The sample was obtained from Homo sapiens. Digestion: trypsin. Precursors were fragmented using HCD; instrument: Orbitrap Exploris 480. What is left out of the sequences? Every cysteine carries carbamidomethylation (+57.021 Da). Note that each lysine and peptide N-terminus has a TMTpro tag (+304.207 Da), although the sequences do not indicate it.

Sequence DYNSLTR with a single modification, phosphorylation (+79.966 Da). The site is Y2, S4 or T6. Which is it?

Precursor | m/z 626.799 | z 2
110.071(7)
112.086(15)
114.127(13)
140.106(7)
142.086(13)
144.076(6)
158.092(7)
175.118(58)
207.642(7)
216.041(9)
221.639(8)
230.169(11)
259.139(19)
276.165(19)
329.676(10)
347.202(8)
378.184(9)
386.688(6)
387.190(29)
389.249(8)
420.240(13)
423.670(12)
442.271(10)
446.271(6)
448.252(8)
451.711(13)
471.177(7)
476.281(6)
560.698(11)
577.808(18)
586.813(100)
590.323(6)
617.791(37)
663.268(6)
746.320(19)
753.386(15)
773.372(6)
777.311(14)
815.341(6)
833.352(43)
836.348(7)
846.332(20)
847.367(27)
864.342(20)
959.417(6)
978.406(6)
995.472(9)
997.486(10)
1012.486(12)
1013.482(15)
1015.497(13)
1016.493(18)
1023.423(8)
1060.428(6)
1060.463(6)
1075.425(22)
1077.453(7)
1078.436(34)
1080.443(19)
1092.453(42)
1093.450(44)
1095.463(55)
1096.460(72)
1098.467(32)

The peptide is DY[+79.9663]NSLTR, with the modification on Y2. ion(s): y4 at 476.281, y5 at 590.323 and b3 at 777.311 | fits: Y2 | does not fit: S4. The assignment to Y2 agrees with y2 at 276.165, b3 at 777.311 and b4 at 864.342, while the assignment to T6 does not.

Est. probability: 99%
Ion assignments:
112.09  imm(R-NH3)
158.09  y1-NH3
175.12  y1
216.04  imm(Y(ph))
259.14  y2-NH3
276.17  y2
389.25  y3
420.24  b1
476.28  y4
577.81  precursor-H3PO4 2+
590.32  y5
617.79  precursor-H2O 2+
663.27  b2
777.31  b3
815.34  y6-H2O
833.35  y6
836.35  a4
846.33  b4-H2O
864.34  b4
959.42  b5-H2O
1060.46  b6-H2O